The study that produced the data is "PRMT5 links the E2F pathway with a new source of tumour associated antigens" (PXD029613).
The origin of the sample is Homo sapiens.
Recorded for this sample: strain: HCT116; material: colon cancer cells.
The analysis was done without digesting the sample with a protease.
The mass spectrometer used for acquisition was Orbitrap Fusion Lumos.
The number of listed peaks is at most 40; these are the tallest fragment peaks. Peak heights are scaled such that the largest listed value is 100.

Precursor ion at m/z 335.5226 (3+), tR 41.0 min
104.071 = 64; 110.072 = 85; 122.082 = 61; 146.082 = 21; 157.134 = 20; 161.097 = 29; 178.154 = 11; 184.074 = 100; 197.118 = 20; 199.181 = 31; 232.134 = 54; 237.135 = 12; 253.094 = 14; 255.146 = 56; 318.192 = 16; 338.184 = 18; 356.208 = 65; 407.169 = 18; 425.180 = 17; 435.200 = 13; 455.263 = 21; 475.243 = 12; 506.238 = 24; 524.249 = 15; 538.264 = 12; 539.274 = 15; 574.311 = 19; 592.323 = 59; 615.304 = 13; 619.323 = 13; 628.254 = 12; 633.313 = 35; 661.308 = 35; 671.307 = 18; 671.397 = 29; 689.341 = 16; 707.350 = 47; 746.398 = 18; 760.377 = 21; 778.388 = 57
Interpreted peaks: 255.146 y2 +HV | 455.263 y4 +TV | 592.323 y5 +H | 707.350 y6 +D | 778.388 y7 +A | 237.135 y2-H2O | 574.311 y5-H2O | 689.341 y6-H2O | 760.377 y7-H2O | 199.181 a2 | 338.184 HTV internal | 425.180 ADHT internal | 475.243 HTVH internal | 110.072 imm H
Top candidate: LLADHTVHV
Probability correct: 99%
Next best: none in contention
Chemical formula: C45H73N13O13
Precursor mass error: +0.9 ppm
Explained intensity: 39%
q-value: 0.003
Measured neutral mass: 1003.546 Da
Order taken from the database: T6-V7, H8-V9